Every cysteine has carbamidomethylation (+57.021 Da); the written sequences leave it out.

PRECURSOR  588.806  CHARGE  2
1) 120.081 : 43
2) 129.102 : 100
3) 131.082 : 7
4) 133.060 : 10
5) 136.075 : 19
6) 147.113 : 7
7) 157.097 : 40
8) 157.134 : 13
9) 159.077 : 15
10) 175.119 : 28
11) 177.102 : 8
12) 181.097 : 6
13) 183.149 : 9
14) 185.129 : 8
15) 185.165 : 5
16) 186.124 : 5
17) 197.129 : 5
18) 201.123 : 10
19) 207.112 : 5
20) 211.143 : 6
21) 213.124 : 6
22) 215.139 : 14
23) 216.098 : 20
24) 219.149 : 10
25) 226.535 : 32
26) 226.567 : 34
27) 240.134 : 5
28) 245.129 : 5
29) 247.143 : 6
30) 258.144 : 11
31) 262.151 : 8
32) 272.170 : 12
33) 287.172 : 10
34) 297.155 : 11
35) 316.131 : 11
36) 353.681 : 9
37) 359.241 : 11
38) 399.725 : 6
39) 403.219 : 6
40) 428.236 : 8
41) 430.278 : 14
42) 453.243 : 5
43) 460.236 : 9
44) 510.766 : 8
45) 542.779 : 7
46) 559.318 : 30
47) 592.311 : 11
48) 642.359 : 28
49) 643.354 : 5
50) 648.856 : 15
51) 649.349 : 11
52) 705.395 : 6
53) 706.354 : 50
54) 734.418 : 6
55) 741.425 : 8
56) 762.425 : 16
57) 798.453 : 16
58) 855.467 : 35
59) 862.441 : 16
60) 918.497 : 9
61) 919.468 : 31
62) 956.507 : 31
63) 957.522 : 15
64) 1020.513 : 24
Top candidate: GVTGGVM[+15.9949]EAALR (confidence 0.99)
Modifications: oxidation on M7
Chemical formula: C48H85N15O17S
Calculated monoisotopic mass: 1175.5969 Da
Intensity explained: 57%
Bond coverage: 9 of 11
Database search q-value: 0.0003
Source protein: 4Fe-4S dicluster domain-containing protein (CBS1_09600, A0ABX5QU33)
Residues: 419-430
Taxon: Fervidobacterium changbaicum
Measured neutral mass: 1175.597 Da
Termini: one end was not made by the enzyme
Fragment assignments:
129.102 → a2
131.082 → internal-TG-28
157.097 → b2
157.134 → internal-AL-28
159.077 → internal-TG
175.119 → y1
185.129 → internal-AL
201.123 → internal-VT
216.098 → internal-TGG
240.134 → b3-18
258.144 → b3
297.155 → b4-18
353.681 → y6^2
359.241 → y3
403.219 → y7^2
428.236 → y9-64^2
430.278 → y4
453.243 → b6-18
460.236 → y9^2
510.766 → y10^2
559.318 → y5
642.359 → y6-64
706.354 → y6
741.425 → y7-64
855.467 → y9-64
862.441 → y8
919.468 → y9
1020.513 → y10

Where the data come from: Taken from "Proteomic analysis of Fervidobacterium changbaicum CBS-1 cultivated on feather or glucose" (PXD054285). The sample was prepared from Fervidobacterium changbaicum. The sample: strain: CBS-1; genome: CP026721. Protein digestion was performed with trypsin. MS used: Orbitrap Exploris 480.